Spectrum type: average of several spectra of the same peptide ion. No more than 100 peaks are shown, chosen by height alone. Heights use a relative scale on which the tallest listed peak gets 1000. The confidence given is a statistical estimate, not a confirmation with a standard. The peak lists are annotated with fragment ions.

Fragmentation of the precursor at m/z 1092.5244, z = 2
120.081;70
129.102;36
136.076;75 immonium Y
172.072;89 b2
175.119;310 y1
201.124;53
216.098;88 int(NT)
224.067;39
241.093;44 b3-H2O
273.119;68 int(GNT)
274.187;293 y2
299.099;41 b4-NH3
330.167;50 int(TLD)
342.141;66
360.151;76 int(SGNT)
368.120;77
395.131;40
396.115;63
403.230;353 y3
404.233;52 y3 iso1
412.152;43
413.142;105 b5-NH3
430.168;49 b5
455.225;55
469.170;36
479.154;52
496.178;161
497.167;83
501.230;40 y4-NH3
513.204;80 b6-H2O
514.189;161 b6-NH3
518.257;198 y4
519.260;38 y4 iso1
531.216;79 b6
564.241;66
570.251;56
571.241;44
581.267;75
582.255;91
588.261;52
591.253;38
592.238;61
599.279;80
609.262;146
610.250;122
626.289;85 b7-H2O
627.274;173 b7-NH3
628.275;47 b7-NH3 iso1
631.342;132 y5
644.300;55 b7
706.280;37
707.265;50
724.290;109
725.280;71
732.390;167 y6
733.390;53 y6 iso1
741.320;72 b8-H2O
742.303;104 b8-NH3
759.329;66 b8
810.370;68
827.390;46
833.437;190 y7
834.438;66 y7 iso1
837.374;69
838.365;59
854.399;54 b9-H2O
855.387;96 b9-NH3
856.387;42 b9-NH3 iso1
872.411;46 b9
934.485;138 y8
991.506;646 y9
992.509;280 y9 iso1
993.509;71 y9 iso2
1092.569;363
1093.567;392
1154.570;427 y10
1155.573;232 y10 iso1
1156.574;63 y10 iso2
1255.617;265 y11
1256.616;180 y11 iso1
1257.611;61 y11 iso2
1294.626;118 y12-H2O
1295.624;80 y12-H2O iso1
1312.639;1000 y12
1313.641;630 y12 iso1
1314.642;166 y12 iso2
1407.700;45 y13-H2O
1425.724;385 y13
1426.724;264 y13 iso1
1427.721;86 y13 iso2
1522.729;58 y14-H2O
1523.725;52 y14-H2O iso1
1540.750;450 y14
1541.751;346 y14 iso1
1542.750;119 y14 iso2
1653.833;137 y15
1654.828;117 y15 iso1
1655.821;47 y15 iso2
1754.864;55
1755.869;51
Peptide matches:
* GNSGNTLDLGTYGTTTLDEVR (very high)
Modifications: none; Monoisotopic mass: 2183.0342 Da; Share of listed intensity explained: 77%; Backbone bonds with an ion: 17 of 20

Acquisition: Sample origin: Escherichia coli. The fragmentation method was HCD.